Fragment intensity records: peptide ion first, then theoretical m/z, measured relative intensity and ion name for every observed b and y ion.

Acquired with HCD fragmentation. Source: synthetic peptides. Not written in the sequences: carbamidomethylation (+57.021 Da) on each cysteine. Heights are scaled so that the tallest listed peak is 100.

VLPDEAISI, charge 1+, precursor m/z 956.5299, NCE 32
213.160 [11] (b2)
219.134 [9] (y2)
332.218 [2] (y3)
403.255 [2] (y4)
425.239 [2] (b4)
532.298 [2] (y5)
554.282 [14] (b5)
625.319 [100] (b6)
738.403 [15] (b7)
744.377 [42] (y7)
825.435 [7] (b8)
857.461 [3] (y8)

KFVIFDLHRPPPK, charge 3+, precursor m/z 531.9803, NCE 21
147.113 [4] (y1)
244.166 [2] (y2)
276.171 [5] (b2)
366.219 [4] (y6 2+)
375.239 [2] (b3)
422.761 [46] (y7 2+)
438.271 [20] (y4)
500.784 [4] (b8 2+)
553.809 [5] (y9 2+)
578.835 [16] (b9 2+)
594.372 [4] (y5)
610.351 [11] (y10 2+)
627.361 [2] (b10 2+)
659.885 [36] (y11 2+)
675.888 [2] (b11 2+)
724.414 [5] (b12 2+)
731.431 [2] (y6)
733.419 [100] (y12 2+)
750.419 [17] (b6)
863.503 [2] (b7)

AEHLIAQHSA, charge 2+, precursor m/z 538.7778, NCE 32
177.087 [12] (y2)
201.087 [7] (b2)
314.146 [46] (y3)
338.146 [100] (b3)
382.208 [1] (b7 2+)
438.738 [67] (y8 2+)
442.204 [8] (y4)
450.738 [23] (b8 2+)
451.230 [65] (b4)
494.254 [24] (b9 2+)
503.259 [11] (y9 2+)
513.242 [32] (y5)
564.314 [29] (b5)
626.326 [50] (y6)
635.351 [21] (b6)
739.410 [34] (y7)
763.410 [37] (b7)
876.469 [12] (y8)
900.469 [2] (b8)

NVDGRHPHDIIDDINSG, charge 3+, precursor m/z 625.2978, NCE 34
163.071 [24] (y2)
214.119 [7] (b2)
277.114 [4] (y3)
329.146 [2] (b3)
457.223 [11] (b8 2+)
514.736 [54] (b9 2+)
542.268 [8] (b5)
571.279 [34] (b10 2+)
627.821 [10] (b11 2+)
679.327 [20] (b6)
685.334 [18] (b12 2+)
742.847 [100] (b13 2+)
776.380 [3] (b7)
799.390 [7] (b14 2+)
856.411 [5] (b15 2+)
913.439 [4] (b8)
1028.466 [3] (b9)

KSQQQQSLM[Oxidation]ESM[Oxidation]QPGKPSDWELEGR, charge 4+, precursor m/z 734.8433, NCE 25
175.119 [2] (y1)
216.134 [3] (b2)
232.140 [11] (y2)
237.637 [2] (y4 2+)
300.659 [7] (b5 2+)
344.193 [8] (b3)
361.183 [9] (y3)
364.688 [12] (b6 2+)
395.198 [4] (y6 2+)
408.204 [34] (b7 2+)
457.561 [3] (y12 3+)
464.746 [8] (b8 2+)
472.251 [10] (b4)
474.267 [21] (y4)
496.228 [1] (y8 2+)
538.264 [19] (b9 2+)
544.754 [20] (y9 2+)
549.259 [4] (y14 3+)
578.270 [6] (y15 3+)
600.310 [18] (b5)
602.785 [10] (b10 2+)
603.310 [16] (y5)
608.801 [4] (y10 2+)
616.957 [1] (b16 3+)
621.284 [2] (y16 3+)
637.312 [11] (y11 2+)
646.301 [9] (b11 2+)
649.308 [6] (b17 3+)
670.296 [26] (y17 3+)
678.319 [2] (b18 3+)
685.839 [100] (y12 2+)
707.991 [17] (y18 3+)
716.661 [1] (b19 3+)
719.819 [17] (b12 2+)
728.369 [24] (b6)
737.002 [5] (y19 3+)
749.868 [14] (y13 2+)
779.688 [5] (y20 3+)
783.848 [10] (b13 2+)
789.389 [12] (y6)
815.401 [34] (b7)
822.374 [3] (y21 3+)
823.386 [30] (y14 2+)
859.397 [2] (b22 3+)
866.902 [38] (y15 2+)
904.416 [2] (y7)
924.933 [4] (b16 2+)
928.485 [26] (b8)
931.423 [46] (y16 2+)
973.459 [13] (b17 2+)
991.448 [2] (y8)
1004.941 [65] (y17 2+)
1061.483 [9] (y18 2+)
1074.488 [4] (b19 2+)
1075.520 [8] (b9)
1088.501 [24] (y9)
1104.999 [9] (y19 2+)
1167.528 [2] (b20 2+)
1204.563 [5] (b10)
1233.057 [2] (y21 2+)
1370.670 [4] (y12)

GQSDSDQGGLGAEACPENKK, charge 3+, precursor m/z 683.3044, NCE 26
147.113 [3] (y1)
186.087 [40] (b2)
273.119 [25] (b3)
275.208 [2] (y2)
308.177 [4] (y5 2+)
388.146 [12] (b4)
388.192 [2] (y6 2+)
389.251 [3] (y3)
423.711 [5] (y7 2+)
475.178 [6] (b5)
488.232 [3] (y8 2+)
518.293 [1] (y4)
523.750 [4] (y9 2+)
552.261 [14] (y10 2+)
590.205 [3] (b6)
608.803 [3] (y11 2+)
615.346 [19] (y5)
637.314 [7] (y12 2+)
665.825 [48] (y13 2+)
718.264 [2] (b7)
729.854 [24] (y14 2+)
775.377 [7] (y6)
787.367 [35] (y15 2+)
830.883 [41] (y16 2+)
832.307 [1] (b9)
846.414 [8] (y7)
888.397 [100] (y17 2+)
931.913 [69] (y18 2+)
945.391 [1] (b10)
975.456 [5] (y8)
1002.412 [1] (b11)
1046.494 [1] (y9)
1073.449 [1] (b12)
1103.515 [6] (y10)
1202.492 [1] (b13)
1216.599 [1] (y11)
1330.642 [1] (y13)

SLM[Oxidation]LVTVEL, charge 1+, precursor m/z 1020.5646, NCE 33
201.123 [9] (b2)
348.159 [100] (b3)
461.243 [55] (b4)
560.311 [13] (b5)
661.359 [8] (b6)

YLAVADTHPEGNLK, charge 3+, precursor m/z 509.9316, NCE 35
147.113 [37] (y1)
216.134 [5] (y4 2+)
260.197 [8] (y2)
277.155 [53] (b2)
329.182 [5] (y6 2+)
348.192 [16] (b3)
374.240 [2] (y3)
397.711 [13] (y7 2+)
431.261 [14] (y4)
448.235 [24] (y8 2+)
505.749 [15] (y9 2+)
541.267 [61] (y10 2+)
560.304 [6] (y5)
590.801 [35] (y11 2+)
626.320 [54] (y12 2+)
657.357 [100] (y6)
682.862 [8] (y13 2+)
794.416 [12] (y7)
895.463 [12] (y8)
1010.490 [12] (y9)
1081.527 [20] (y10)
1180.596 [3] (y11)

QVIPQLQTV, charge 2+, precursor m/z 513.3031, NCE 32
118.086 [57] (y1)
219.134 [100] (y2)
228.134 [36] (b2)
341.218 [36] (b3)
566.330 [38] (b5)
685.388 [15] (y6)

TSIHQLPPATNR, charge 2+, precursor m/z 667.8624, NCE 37
175.119 [31] (y1)
328.180 [4] (y6 2+)
439.230 [13] (b4)
517.281 [4] (y9 2+)
567.289 [20] (b5)
655.352 [100] (y6)
680.373 [6] (b6)
768.436 [45] (y7)
896.495 [31] (y8)
1033.554 [14] (y9)